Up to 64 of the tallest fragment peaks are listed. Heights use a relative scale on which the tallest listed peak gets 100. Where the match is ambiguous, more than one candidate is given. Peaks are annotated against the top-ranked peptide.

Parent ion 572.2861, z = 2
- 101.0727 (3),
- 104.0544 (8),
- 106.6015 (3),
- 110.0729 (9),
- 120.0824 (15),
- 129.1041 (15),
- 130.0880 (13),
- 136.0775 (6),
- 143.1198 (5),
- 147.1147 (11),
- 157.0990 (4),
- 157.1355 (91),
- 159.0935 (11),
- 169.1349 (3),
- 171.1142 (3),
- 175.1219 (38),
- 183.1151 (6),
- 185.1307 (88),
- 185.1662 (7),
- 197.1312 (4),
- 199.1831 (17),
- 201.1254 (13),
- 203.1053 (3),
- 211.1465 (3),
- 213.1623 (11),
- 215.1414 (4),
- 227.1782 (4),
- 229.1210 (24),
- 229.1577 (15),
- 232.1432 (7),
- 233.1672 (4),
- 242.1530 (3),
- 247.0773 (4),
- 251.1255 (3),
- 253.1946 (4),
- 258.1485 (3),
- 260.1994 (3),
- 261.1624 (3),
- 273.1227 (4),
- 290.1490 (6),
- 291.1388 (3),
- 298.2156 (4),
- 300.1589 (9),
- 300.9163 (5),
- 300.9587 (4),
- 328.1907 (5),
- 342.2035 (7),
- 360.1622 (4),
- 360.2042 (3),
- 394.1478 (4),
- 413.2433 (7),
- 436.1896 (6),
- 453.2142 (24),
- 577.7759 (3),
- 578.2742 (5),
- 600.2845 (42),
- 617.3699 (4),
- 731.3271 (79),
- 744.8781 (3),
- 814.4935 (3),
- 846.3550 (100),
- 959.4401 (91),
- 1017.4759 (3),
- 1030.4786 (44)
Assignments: 175.1219 (y(1) +R); 290.1490 (y(2) +D); 453.2142 (y(3) +Y); 600.2845 (y(4) +F); 731.3271 (y(5) +M); 846.3550 (y(6) +D); 959.4401 (y(7) +L); 1030.4786 (y(8) +A); 185.1307 (b(2) +LA); 298.2156 (b(3) +L); 413.2433 (b(4) +D); 273.1227 (y(2)-NH3); 436.1896 (y(3)-NH3); 157.1355 (a(2)); 201.1254 (int LD-CO); 229.1210 (int LD); 247.0773 (int DM); 300.1589 (int ALD); 360.1622 (int LDM); 394.1478 (int DMF); 104.0544 (imm. M); 120.0824 (imm. F); 136.0775 (imm. Y)
Sequences that fit:
1. LALDMFYDR | firm, 99%
Modified residues: none; Elemental formula: C52H78N12O15S; Calculated mass: 1142.5430 Da; Mass error: +12.8 ppm; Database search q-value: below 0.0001; Observed mass: 1142.558 Da; Order not fixed by the main ion series: none

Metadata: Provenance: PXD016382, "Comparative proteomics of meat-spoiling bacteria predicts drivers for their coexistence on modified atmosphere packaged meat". Sample details: material: bacterial cells; medium: meat simulation medium; time: exponential growth phase. Proteolytic enzyme: trypsin. The mass spectrometer used was Q Exactive HF-X, with HCD as the fragmentation method.